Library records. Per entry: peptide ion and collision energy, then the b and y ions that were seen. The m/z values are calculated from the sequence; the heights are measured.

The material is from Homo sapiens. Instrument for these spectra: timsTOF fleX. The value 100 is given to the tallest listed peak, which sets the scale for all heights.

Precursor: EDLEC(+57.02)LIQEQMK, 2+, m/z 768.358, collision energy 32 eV
peak(245.077, 44) = b2
peak(358.161, 30) = b3
peak(406.212, 30) = y3
peak(487.203, 40) = b4
peak(535.254, 75) = y4
peak(647.234, 25) = b5
peak(663.313, 100) = y5
peak(760.318, 57) = b6
peak(776.397, 38) = y6
peak(873.402, 50) = b7
peak(889.481, 25) = y7
peak(1001.461, 16) = b8
peak(1049.512, 48) = y8
peak(1130.503, 22) = b9
peak(1178.554, 41) = y9
peak(1291.638, 15) = y10
peak(1389.603, 14) = b11

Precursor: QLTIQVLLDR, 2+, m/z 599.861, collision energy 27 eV
peak(242.150, 45) = b2
peak(343.198, 27) = b3
peak(403.230, 100) = y3
peak(516.314, 24) = y4
peak(615.382, 36) = y5
peak(743.441, 64) = y6
peak(796.493, 58) = b7
peak(856.525, 41) = y7
peak(909.577, 69) = b8
peak(957.573, 40) = y8

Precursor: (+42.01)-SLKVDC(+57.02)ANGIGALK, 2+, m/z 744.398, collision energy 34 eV
peak(388.255, 49) = y4
peak(501.340, 47) = y5
peak(585.324, 100) = b5
peak(745.355, 40) = b6
peak(1100.541, 27) = b10
peak(1341.683, 32) = b13

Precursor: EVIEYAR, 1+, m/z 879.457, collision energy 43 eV
peak(246.156, 100) = y2
peak(409.219, 80) = y3
peak(634.308, 58) = b5
peak(651.346, 70) = y5
peak(705.345, 72) = b6

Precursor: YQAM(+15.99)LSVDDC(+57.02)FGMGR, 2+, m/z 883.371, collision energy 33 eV
peak(510.202, 65) = b4
peak(567.271, 85) = y5
peak(809.386, 100) = b7
peak(842.328, 27) = y7
peak(1143.456, 12) = y10

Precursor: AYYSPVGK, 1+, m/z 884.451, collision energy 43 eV
peak(400.255, 67) = y4
peak(485.203, 100) = b4
peak(487.287, 85) = y5
peak(582.256, 67) = b5
peak(650.351, 75) = y6
peak(681.324, 73) = b6

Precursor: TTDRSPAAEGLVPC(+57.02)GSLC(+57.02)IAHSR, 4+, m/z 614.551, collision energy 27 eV
peak(399.210, 13) = y3
peak(470.247, 58) = y4
peak(493.731, 100) = b10^2
peak(561.263, 57) = b5
peak(629.295, 85) = y11^2
peak(648.333, 64) = b13^2
peak(678.829, 74) = y12^2
peak(729.353, 26) = b7
peak(743.362, 48) = y6
peak(763.882, 86) = y14^2
peak(800.375, 100) = b16^2
peak(800.390, 43) = b8
peak(986.454, 55) = b10
peak(1000.499, 28) = y9
peak(1099.538, 58) = b11
peak(1160.530, 42) = y10

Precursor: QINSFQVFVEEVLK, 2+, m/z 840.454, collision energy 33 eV
peak(617.350, 63) = y5
peak(817.420, 75) = b7
peak(863.487, 29) = y7
peak(962.556, 29) = y8
peak(1090.614, 79) = y9
peak(1438.758, 100) = y12

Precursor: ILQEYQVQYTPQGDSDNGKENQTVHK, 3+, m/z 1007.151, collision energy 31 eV
peak(577.799, 69) = y10^2
peak(775.398, 41) = b6
peak(874.467, 12) = b7
peak(927.932, 100) = y17^2
peak(1002.525, 69) = b8
peak(1009.464, 97) = y18^2
peak(1073.493, 83) = y19^2
peak(1123.028, 63) = y20^2
peak(1165.589, 90) = b9
peak(1187.057, 69) = y21^2
peak(1363.689, 41) = b11
peak(1663.796, 28) = b14

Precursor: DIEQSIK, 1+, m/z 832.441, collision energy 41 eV
peak(347.229, 40) = y3
peak(358.161, 57) = b3
peak(475.287, 88) = y4
peak(486.219, 82) = b4
peak(573.251, 69) = b5
peak(604.330, 34) = y5
peak(686.336, 10) = b6
peak(717.414, 100) = y6

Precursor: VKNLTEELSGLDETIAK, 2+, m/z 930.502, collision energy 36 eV
peak(342.214, 100) = b3
peak(561.324, 35) = y5
peak(676.351, 69) = y6
peak(846.457, 85) = y8
peak(927.515, 18) = b8
peak(1014.547, 61) = b9
peak(1046.573, 37) = y10
peak(1175.615, 37) = y11
peak(1184.652, 9) = b11
peak(1405.706, 36) = y13

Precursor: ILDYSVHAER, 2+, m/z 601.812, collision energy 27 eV
peak(342.202, 66) = b3
peak(512.258, 77) = y4
peak(592.298, 47) = b5
peak(611.326, 52) = y5
peak(698.358, 100) = y6
peak(828.425, 33) = b7
peak(861.421, 19) = y7
peak(976.448, 65) = y8
peak(1028.505, 29) = b9
peak(1089.532, 40) = y9